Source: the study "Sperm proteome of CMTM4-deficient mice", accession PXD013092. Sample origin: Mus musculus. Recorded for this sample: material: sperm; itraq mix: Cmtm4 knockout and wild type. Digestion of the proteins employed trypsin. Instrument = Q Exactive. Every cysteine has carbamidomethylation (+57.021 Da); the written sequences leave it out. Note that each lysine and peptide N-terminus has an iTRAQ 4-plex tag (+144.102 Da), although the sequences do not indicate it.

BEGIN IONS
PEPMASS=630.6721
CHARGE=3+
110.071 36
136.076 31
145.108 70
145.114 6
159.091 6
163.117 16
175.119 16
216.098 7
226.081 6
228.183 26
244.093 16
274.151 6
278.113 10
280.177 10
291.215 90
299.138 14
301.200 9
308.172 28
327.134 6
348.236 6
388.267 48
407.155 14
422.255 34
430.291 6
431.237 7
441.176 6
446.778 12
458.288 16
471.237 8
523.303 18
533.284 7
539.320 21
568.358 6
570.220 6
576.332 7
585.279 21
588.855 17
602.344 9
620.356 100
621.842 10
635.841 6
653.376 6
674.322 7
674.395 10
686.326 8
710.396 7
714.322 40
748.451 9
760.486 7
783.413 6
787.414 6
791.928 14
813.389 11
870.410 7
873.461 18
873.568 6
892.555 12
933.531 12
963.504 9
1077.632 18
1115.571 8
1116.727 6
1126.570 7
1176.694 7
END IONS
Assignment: YYNEVGQKPTMK - probable, 90%
Mods: only the fixed ones
Chemical formula: C77[13C]9H136N19[15N]3O23S
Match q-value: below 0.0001
Protein match: Ferrochelatase, mitochondrial (Fech, P22315)
Residues: 208-219
Species: Mus musculus
Measured neutral mass: 1888.994 Da
Order taken from the database: none
Matched peaks: 136.076 immonium Y, 145.108 cleaved tag, 216.098 internal NE-CO, 226.081 internal NE-H2O, 244.093 internal NE, 278.113 internal YN, 280.177 a1+, 291.215 y1+, 308.172 b1+, 407.155 internal YNE, 422.255 y2+, 446.778 y5++, 458.288 internal GQK, 471.237 b2+, 523.303 y3+, 539.320 y7++, 585.279 b3+, 588.855 y8++, 602.344 y4-H2O+, 620.356 y4+, 635.841 b8++, 653.376 y9++, 686.326 a4+, 710.396 y10++, 714.322 b4+, 783.413 y11-NH3++, 791.928 y11++, 813.389 b5+, 870.410 b6+, 892.555 y5+, 1077.632 y7+, 1176.694 y8+